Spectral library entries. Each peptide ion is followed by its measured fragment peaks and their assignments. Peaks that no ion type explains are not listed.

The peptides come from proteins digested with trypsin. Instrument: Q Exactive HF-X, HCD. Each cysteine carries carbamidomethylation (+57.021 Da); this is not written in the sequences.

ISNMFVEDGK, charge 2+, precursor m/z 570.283
129.1043 <999> <y1-H2O>
173.1310 <494> <a2>
186.1268 <175> <y2-H2O>
201.1265 <428> <b2>
204.1375 <369> <y2>
297.1609 <185> <b3-H2O>
315.1704 <267> <b3>
319.1655 <327> <y3>
339.1674 <177> <y6-NH3 2+>
393.1642 <165> <internal NMF>
430.1989 <181> <y4-H2O>
448.2094 <407> <y4>
547.2801 <465> <y5>
694.3502 <644> <y6>
825.3949 <311> <y7>
939.4346 <392> <y8>
1009.4396 <176> <y9-NH3>
1026.4707 <678> <y9>
How sure: 99%

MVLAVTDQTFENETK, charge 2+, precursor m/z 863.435
104.0548 <151> <imm M>
120.0828 <118> <imm F>
129.1040 <176> <y1-H2O>
147.1148 <172> <y1>
185.1311 <193> <internal LA>
203.1241 <799> <a2>
231.1195 <999> <b2>
248.1640 <115> <y2>
284.2014 <241> <internal VLA>
344.2049 <714> <b3>
383.2726 <87> <internal VLAV>
387.2478 <145> <a4>
415.2431 <588> <b4>
491.2536 <180> <y4>
514.3136 <103> <b5>
620.2944 <151> <y5>
767.3659 <190> <y6>
868.4196 <195> <y7>
979.4529 <97> <y8-NH3>
996.4766 <153> <y8>
1111.5046 <286> <y9>
1212.5536 <893> <y10>
1311.6254 <435> <y11>
1382.6614 <307> <y12>
1495.7496 <154> <y13>
How sure: 99%

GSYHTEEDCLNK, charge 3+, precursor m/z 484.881
102.0565 <310> <imm E>
110.0731 <667> <imm H>
117.0675 <393> <a2>
129.1044 <999> <y1-H2O>
130.0881 <224> <y1-NH3>
133.0450 <227> <imm C(cam)>
136.0776 <480> <imm Y>
145.0623 <254> <b2>
147.1145 <533> <y1>
244.1334 <128> <y2-NH3>
261.1590 <329> <y2>
374.2470 <254> <y3>
534.2759 <330> <y4>
564.2501 <159> <y9-H2O 2+>
573.2546 <171> <y9 2+>
645.7840 <198> <y10-H2O 2+>
649.3055 <341> <y5>
654.7878 <245> <y10 2+>
778.3461 <132> <y6>
1008.4407 <168> <y8>
How sure: 99%